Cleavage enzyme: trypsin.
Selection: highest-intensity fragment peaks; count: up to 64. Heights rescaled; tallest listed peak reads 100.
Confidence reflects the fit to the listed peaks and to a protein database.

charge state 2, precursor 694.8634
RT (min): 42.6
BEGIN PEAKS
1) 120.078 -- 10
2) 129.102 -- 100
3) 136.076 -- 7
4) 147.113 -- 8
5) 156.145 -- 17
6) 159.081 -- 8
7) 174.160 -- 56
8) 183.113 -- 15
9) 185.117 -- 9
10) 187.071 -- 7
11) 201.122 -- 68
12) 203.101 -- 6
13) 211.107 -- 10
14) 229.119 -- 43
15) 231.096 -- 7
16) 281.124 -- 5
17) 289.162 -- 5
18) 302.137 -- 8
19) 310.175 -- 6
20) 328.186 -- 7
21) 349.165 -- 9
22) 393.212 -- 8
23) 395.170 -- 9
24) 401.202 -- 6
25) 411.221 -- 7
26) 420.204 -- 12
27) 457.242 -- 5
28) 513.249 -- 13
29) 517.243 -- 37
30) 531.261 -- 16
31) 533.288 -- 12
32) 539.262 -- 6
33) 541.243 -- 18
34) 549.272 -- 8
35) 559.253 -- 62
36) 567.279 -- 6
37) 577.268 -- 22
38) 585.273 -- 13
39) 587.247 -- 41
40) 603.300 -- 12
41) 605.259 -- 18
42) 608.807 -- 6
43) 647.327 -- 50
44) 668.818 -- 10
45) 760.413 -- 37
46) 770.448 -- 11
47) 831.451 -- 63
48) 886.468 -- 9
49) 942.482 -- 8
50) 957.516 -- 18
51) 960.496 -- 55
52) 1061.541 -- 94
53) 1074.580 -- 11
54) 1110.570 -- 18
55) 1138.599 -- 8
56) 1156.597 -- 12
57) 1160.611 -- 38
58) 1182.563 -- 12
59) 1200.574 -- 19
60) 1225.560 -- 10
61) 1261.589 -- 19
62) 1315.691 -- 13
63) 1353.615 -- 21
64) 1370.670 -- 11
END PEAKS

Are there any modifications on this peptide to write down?
No modifications to list.

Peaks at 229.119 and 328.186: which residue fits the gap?
Observed difference: 99.067. Matching residue: valine (V). Residue mass: 99.068.

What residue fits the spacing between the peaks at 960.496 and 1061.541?
The step is 101.045; threonine (T) has residue mass 101.048 and matches it.

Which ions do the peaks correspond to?
y2 +NR 289.16, y3 +M 420.20, y4 +I 533.29, y5 +N 647.33, y6 +I 760.41, y7 +A 831.45, y8 +E 960.50, y9 +T 1061.54, y10 +V 1160.61, b2 +EV 229.12, b3 +V 328.19, y8-H2O 942.48, b2-H2O 211.11, b3-H2O 310.18, b4-H2O 411.22, a2 201.12, internal-TEA 302.14, internal-VTEA 401.20

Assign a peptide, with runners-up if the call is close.
EVVTEAINIMNR
Posterior probability: 99%

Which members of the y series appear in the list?
y2, y3, y4, y5, y6, y7, y8, y9 and y10.

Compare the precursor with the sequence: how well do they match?
The theoretical value, m/z 694.8638, yields a relative error of -0.5 ppm.

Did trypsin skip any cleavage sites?
No site was missed.